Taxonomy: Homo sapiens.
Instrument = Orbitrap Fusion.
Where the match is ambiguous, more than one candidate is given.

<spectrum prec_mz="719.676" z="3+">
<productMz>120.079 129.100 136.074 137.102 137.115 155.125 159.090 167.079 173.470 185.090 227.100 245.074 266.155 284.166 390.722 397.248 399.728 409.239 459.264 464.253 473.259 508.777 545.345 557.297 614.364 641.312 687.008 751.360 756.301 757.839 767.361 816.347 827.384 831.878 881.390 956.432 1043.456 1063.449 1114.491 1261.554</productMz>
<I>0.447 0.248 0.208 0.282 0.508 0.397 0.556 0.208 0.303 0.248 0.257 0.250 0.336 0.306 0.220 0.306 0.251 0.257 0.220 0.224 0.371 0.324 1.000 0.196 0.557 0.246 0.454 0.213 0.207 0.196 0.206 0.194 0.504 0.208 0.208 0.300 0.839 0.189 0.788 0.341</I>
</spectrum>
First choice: R[Label:13C(6)15N(4)]LEK[Label:13C(6)15N(2)]S[Phospho]PSFASEWDEIEK[Label:13C(6)15N(2)]
Match confidence: 90%
Also possible: R[Label:13C(6)15N(4)]LEK[Label:13C(6)15N(2)]SPS[Phospho]FASEWDEIEK[Label:13C(6)15N(2)] (5%)
These differ only in where the modification sits.
Modified residues: a heavy SILAC label on R1, a heavy SILAC label on K4, phosphorylation on S5 and a heavy SILAC label on K17
Chemical formula: C73[13C]18H140N15[15N]8O34P
Calculated mass: 2156.0037 Da
Matched intensity: 78%
Bond coverage: 12 of 16
Marked peaks (first sequence): [(545.345, "b4"), (1043.456, "y8"), (1114.491, "y9"), (614.364, "b5-H3PO4"), (159.090, "Imm-W"), (137.115, "y1-H2O"), (827.384, "y6"), (687.008, "parent-H3PO4(3+)"), (120.079, "Imm-F"), (155.125, "y1"), (473.259, "b8-H3PO4(2+)"), (1261.554, "y10"), (266.155, "y2-H2O"), (508.777, "b9-H3PO4(2+)"), (284.166, "y2"), (397.248, "y3"), (956.432, "y7"), (409.239, "b3"), (399.728, "b7-H3PO4(2+)"), (245.074, "internal-DE"), (185.090, "internal-PS"), (641.312, "y5"), (167.079, "internal-PS-H2O"), (831.878, "b14-H3PO4(2+)"), (767.361, "b13-H3PO4(2+)"), (757.839, "y13-H3PO4(2+)"), (816.347, "b13(2+)")]